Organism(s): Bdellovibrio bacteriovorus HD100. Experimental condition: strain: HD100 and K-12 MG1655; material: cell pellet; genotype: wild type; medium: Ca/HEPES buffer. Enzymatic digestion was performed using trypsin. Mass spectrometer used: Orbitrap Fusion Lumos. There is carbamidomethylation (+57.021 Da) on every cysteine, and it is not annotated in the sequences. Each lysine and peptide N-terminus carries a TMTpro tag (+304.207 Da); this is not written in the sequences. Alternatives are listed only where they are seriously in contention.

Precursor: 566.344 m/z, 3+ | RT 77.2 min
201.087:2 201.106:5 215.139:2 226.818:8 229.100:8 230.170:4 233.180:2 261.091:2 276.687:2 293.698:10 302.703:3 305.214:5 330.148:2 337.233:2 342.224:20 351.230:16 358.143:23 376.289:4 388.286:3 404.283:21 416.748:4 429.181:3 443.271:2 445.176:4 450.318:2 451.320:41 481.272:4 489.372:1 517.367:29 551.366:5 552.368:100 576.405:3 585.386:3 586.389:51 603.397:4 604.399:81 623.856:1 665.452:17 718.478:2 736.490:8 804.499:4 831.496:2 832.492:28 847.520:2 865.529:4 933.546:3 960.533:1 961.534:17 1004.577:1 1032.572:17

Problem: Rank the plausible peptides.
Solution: VISPMEAITK, 99%

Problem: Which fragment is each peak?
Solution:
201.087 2 internal-EA
201.106 5 internal-PM-28
215.139 2 internal-IT
226.818 8 unknown
229.100 8 internal-PM
230.170 4 unknown
233.180 2 unknown
261.091 2 internal-ME
276.687 2 y2^2
293.698 10 unknown
302.703 3 unknown
305.214 5 tag ion
330.148 2 unknown
337.233 2 unknown
342.224 20 unknown
351.230 16 unknown
358.143 23 internal-PME
376.289 4 a1
388.286 3 unknown
404.283 21 b1
416.748 4 unknown
429.181 3 internal-PMEA
443.271 2 unknown
445.176 4 internal-SPME
450.318 2 unknown
451.320 41 y1
481.272 4 unknown
489.372 1 a2
517.367 29 b2
551.366 5 unknown
552.368 100 y2
576.405 3 a3
585.386 3 unknown
586.389 51 b3-18
603.397 4 unknown
604.399 81 b3
623.856 1 unknown
665.452 17 y3
718.478 2 y4-18
736.490 8 y4
804.499 4 a5
831.496 2 unknown
832.492 28 b5
847.520 2 y5-18
865.529 4 y5
933.546 3 a6
960.533 1 unknown
961.534 17 b6
1004.577 1 a7
1032.572 17 b7